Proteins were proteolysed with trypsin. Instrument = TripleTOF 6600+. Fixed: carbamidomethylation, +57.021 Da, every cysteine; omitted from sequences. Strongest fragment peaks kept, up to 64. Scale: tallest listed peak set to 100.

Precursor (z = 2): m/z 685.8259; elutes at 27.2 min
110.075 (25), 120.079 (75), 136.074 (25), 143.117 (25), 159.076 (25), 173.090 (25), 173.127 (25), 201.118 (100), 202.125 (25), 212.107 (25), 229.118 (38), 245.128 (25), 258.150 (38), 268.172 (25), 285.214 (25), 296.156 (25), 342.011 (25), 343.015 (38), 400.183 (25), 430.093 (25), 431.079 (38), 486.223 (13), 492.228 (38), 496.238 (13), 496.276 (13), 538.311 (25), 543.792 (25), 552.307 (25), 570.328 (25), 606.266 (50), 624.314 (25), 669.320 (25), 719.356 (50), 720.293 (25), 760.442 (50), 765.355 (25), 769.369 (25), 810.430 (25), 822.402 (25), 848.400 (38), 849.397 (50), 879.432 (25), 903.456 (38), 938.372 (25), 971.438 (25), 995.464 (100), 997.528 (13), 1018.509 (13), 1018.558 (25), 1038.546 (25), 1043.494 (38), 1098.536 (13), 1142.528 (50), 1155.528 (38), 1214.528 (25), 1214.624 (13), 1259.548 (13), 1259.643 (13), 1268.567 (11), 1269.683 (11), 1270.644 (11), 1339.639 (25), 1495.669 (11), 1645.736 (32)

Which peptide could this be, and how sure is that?
EVFFELNGEMR (0.99)

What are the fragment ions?
120.08 (immonium F) | 229.12 (b2) | 492.23 (y4) | 606.27 (y5) | 719.36 (y6) | 848.40 (y7) | 879.43 (b7) | 995.46 (y8) | 1142.53 (y9)

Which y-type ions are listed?
y4, y5, y6, y7, y8 and y9.

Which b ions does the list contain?
b2 and b7.